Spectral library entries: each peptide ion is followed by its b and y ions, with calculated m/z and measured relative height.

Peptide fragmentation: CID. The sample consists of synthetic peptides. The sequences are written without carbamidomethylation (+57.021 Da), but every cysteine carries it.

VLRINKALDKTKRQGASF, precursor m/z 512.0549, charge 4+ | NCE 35
1250.685, 1 = y11
1023.631, 2 = b9
1022.574, 1 = y9
973.568, 1 = y17^2
908.604, 1 = b8
894.479, 5 = y8
861.529, 1 = b15^2
795.520, 16 = b7
793.432, 4 = y7
782.434, 2 = y14^2
768.988, 1 = b13^2
725.412, 9 = y13^2
724.483, 19 = b6
690.938, 1 = b12^2
665.337, 6 = y6
661.365, 50 = y12^2
649.381, 52 = y17^3
625.846, 42 = y11^2
611.687, 100 = y16^3
598.367, 45 = b16^3
596.388, 19 = b5
576.367, 7 = b10^2
574.688, 16 = b15^3
569.304, 25 = y10^2
559.653, 1 = y15^3
555.681, 2 = b14^3
512.319, 1 = b9^2
511.791, 1 = y9^2
483.944, 17 = y13^3
454.806, 13 = b8^2
447.743, 14 = y8^2
441.246, 38 = y12^3
418.263, 7 = b11^3
398.264, 24 = b7^2
397.219, 5 = y7^2
384.580, 5 = b10^3
369.261, 7 = b3
362.745, 11 = b6^2
341.882, 1 = b9^3
341.530, 1 = y9^3
333.172, 1 = y6^2
324.155, 1 = y3
303.540, 1 = b8^3
298.831, 1 = y8^3
265.149, 1 = y7^3
253.118, 7 = y2
242.166, 1 = b6^3
213.160, 6 = b2
185.134, 9 = b3^2
166.086, 28 = y1

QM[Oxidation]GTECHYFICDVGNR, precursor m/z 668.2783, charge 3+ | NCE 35
1283.518, 1 = b10
1170.434, 1 = b9
1143.525, 6 = y9
1023.366, 1 = b8
980.462, 31 = y8
937.885, 3 = y15^2
914.858, 2 = b15^2
864.367, 58 = y14^2
860.303, 3 = b7
857.837, 3 = b14^2
835.856, 8 = y13^2
833.393, 35 = y7
829.326, 3 = b13^2
785.332, 23 = y12^2
779.792, 12 = b12^2
723.244, 1 = b6
722.278, 17 = b11^2
720.811, 100 = y11^2
720.309, 100 = y6
642.263, 18 = b10^2
640.796, 36 = y10^2
585.721, 8 = b9^2
572.266, 12 = y9^2
563.213, 26 = b5
560.279, 37 = y5
512.187, 13 = b8^2
490.735, 6 = y8^2
445.252, 51 = y4
434.170, 1 = b4
430.655, 5 = b7^2
417.200, 17 = y7^2
360.658, 17 = y6^2
346.183, 30 = y3
289.162, 3 = y2
280.643, 1 = y5^2
276.101, 9 = b2

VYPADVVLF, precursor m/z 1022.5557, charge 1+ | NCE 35
857.477, 100 = b8
760.424, 32 = y7
744.393, 64 = b7
645.324, 22 = b6
592.334, 1 = y5
546.256, 5 = b5
477.307, 1 = y4
431.229, 2 = b4

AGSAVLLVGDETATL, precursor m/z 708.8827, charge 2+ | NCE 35
1288.699, 1 = y13
1285.663, 4 = b14
1201.667, 1 = y12
1184.616, 33 = b13
1130.630, 2 = y11
1113.579, 7 = b12
1031.562, 16 = y10
1012.531, 7 = b11
918.478, 24 = y9
883.488, 4 = b10
805.394, 84 = y8
768.461, 11 = b9
711.440, 8 = b8
649.304, 5 = y6
612.372, 100 = b7
534.277, 3 = y5
499.287, 22 = b6
405.234, 4 = y4
386.203, 9 = b5
304.187, 1 = y3
287.135, 2 = b4
233.150, 9 = y2
216.098, 1 = b3

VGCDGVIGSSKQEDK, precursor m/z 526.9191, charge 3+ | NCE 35
1262.622, 1 = y12
1188.568, 1 = b12
1147.595, 1 = y11
1090.574, 1 = y10
1060.509, 1 = b11
991.505, 1 = y9
932.414, 1 = b10
878.421, 2 = y8
845.382, 1 = b9
821.400, 1 = y7
758.350, 1 = b8
740.341, 100 = y14^2
734.368, 1 = y6
716.822, 2 = b14^2
701.329, 1 = b7
659.309, 2 = b13^2
647.336, 1 = y5
631.815, 15 = y12^2
594.788, 1 = b12^2
588.245, 1 = b6
574.301, 16 = y11^2
545.791, 1 = y10^2
530.758, 1 = b11^2
519.241, 1 = y4
496.256, 5 = y9^2
489.176, 1 = b5
439.714, 2 = y8^2
432.155, 3 = b4
411.204, 1 = y7^2
391.182, 1 = y3
367.688, 1 = y6^2
324.172, 1 = y5^2
317.128, 3 = b3
262.140, 3 = y2
260.124, 1 = y4^2
196.095, 1 = y3^2
157.097, 2 = b2